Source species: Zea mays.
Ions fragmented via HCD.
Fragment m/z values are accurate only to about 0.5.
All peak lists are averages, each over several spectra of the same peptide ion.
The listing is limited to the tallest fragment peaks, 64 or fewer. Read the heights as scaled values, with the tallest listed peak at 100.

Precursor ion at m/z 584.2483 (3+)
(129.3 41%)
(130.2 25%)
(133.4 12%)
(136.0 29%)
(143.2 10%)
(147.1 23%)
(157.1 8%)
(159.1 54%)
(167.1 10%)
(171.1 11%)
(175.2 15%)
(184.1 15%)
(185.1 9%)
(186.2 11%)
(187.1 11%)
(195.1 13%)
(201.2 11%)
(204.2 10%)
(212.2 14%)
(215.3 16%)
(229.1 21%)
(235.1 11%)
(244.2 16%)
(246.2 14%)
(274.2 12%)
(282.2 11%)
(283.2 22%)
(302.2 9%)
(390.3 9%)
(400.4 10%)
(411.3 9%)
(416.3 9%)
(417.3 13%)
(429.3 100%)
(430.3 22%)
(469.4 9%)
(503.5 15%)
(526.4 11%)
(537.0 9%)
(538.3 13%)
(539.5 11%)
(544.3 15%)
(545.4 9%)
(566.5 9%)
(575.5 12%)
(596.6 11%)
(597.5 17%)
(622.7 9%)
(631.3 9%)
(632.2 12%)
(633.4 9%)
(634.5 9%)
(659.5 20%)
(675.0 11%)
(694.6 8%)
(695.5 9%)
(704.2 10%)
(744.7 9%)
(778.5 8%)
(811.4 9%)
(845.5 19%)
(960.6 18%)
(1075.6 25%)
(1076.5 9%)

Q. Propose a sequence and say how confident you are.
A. NNSSSWDDWDDPGKK [very high]

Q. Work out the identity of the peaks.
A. 147.1 is y1, 159.1 is imm(W), 201.2 is a2, 212.2 is b2-NH3, 215.3 is y4²⁺, 229.1 is b2, 429.3 is y4, 430.3 is y4+i, 526.4 is y5-H2O, 538.3 is y9²⁺, 544.3 is y5, 631.3 is y10²⁺, 659.5 is y6, 675.0 is y11²⁺, 845.5 is y7, 960.6 is y8, 1075.6 is y9, 1076.5 is y9+i